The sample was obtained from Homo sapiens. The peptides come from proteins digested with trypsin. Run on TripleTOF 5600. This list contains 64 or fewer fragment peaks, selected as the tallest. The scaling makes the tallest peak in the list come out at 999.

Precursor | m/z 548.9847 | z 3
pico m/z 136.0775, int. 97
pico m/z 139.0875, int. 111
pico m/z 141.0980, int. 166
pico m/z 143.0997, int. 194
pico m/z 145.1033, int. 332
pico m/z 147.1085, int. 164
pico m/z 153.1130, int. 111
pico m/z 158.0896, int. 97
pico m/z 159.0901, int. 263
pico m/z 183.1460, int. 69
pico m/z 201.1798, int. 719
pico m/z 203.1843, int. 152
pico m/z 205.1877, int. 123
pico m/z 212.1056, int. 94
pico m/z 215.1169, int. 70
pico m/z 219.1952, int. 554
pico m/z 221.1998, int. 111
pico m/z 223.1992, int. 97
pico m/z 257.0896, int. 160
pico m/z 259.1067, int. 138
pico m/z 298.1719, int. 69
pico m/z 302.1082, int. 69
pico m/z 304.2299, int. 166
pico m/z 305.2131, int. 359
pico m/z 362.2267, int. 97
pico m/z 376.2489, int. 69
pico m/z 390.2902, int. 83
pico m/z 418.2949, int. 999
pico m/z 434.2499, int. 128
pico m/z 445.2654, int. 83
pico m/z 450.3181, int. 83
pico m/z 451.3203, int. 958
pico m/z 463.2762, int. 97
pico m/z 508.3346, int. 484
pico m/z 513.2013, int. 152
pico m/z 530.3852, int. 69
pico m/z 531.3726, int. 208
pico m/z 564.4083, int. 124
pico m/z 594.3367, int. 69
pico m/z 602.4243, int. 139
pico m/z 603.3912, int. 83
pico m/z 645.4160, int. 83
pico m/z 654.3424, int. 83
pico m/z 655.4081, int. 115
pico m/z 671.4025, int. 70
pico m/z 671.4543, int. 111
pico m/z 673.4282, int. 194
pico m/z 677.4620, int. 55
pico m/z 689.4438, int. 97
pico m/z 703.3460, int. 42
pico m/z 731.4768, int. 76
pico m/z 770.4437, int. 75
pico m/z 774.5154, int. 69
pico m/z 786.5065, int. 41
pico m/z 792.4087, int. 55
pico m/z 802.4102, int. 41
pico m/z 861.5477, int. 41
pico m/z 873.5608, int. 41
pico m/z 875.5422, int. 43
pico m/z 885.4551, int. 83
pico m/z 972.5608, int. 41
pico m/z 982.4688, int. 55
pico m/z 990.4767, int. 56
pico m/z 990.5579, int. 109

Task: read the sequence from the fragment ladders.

The precursor m/z of 548.9847 at charge 3+ translates to a neutral mass of 1643.932 Da.

y series (read from the C-terminus; start 19.018, water plus a proton):
y1 451.3203: +432.3025 = K(+304.21)
y2 508.3346: +57.0143 = G
y3 655.4081: +147.0735 = F
y4 770.4437: +115.0356 = D
y5 885.4551: +115.0114 = D
Mass difference, last y ion to MH+: 759.48 = an unresolved gap

b series read N-terminus first; origin at a proton (1.007):
b1 418.2949: +417.2876 = L/I with the terminal +304.21
b2 531.3726: +113.0777 = L/I
b3 602.4243: +71.0517 = A
b4 689.4438: +87.0195 = S

b 689.4438 plus y 885.4551 differs from the neutral mass plus two protons by 71.05 = A

Matched to [iTRAQ8plex]-LLASADDFGK[iTRAQ8plex], 1643.934 Da calc. The steps do not tell L from I, so the letters chosen there are not shown by the ladders.

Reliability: confident, 99%
Annotated peaks:
y1 451.3203
y2 508.3346
y3 655.4081
y4 770.4437
y5 885.4551
b1 418.2949
b2 531.3726
b3 602.4243
b4 689.4438
b7 990.5579
intact tag 305.2131